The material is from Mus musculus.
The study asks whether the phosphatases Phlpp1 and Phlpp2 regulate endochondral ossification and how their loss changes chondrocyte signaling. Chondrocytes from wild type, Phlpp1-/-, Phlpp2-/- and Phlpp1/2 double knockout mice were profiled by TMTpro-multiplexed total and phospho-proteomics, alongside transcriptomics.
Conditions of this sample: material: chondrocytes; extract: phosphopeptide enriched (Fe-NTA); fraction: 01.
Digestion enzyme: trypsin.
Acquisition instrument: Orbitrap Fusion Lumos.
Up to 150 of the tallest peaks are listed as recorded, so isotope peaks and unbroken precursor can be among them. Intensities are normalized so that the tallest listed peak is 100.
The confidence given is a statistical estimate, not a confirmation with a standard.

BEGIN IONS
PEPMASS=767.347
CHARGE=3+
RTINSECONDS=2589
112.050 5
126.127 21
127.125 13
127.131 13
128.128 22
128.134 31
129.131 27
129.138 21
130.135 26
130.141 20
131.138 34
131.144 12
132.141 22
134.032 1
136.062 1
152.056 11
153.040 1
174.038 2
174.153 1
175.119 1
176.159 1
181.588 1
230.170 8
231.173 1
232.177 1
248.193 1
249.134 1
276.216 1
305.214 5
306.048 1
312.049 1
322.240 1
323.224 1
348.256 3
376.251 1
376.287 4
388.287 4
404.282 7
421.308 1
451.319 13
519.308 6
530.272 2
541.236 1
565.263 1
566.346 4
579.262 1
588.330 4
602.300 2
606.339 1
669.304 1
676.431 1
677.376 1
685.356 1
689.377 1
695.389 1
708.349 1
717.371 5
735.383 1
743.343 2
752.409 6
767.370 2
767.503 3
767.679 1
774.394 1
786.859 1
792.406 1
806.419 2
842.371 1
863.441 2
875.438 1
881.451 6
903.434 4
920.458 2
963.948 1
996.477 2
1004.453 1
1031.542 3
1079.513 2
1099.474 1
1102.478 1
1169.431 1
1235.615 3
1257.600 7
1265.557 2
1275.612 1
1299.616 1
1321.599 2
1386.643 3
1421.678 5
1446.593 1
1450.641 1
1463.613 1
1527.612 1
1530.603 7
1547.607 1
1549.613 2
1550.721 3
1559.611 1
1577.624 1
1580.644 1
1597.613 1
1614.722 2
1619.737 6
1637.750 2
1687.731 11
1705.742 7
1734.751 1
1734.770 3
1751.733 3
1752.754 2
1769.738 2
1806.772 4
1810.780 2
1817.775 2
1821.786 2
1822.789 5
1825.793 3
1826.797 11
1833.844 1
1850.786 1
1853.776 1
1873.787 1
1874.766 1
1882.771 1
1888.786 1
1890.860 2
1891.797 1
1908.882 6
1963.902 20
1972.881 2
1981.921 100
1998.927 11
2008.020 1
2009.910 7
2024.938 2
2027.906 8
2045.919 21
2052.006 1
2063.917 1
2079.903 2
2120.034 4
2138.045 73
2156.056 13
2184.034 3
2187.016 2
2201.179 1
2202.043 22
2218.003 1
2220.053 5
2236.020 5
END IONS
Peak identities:
126.127: tag reporter
127.125: tag reporter
127.131: tag reporter
128.128: tag reporter
128.134: tag reporter
129.131: tag reporter
129.138: tag reporter
130.135: tag reporter
130.141: tag reporter
131.138: tag reporter
131.144: tag reporter
132.141: tag reporter
305.214: tag ion
376.287: a1
404.282: b1
451.319: y1
519.308: b2
530.272: b7-H3PO4^2+
566.346: y2
579.262: b7^2+
588.330: b3-H3PO4
677.376: y3-H2O
695.389: y3
717.371: b4-H3PO4
735.383: y4-NH3
743.343: y10^2+
752.409: y4
774.394: b5-H3PO4
842.371: y12-H3PO4^2+
863.441: y5-H2O
881.451: y5
903.434: b6-H3PO4
996.477: y6
1079.513: y7-CH4SO
1235.615: y8-CH4SO
1299.616: y8
1321.599: b9-H3PO4
1421.678: y10-CH4SO
1450.641: b10-H3PO4
1530.603: b10-H2O
1550.721: y11-CH4SO
1614.722: y11
1751.733: b13-H3PO4
Likeliest peptide: [TMTpro]-VDS[Phospho]EGERM[Oxidation]DEGEDK[TMTpro] [secure]
Mods: a TMTpro tag on the N-terminus, phosphorylation on S3, oxidation on M8 and a TMTpro tag on K14; Chemical formula: C77[13C]14H149N20[15N]4O40PS; Calculated mass: 2299.0172 Da; Explained intensity: 43%; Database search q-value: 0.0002; Measured neutral mass: 2299.019 Da; Residues the ladder does not order: G5-E6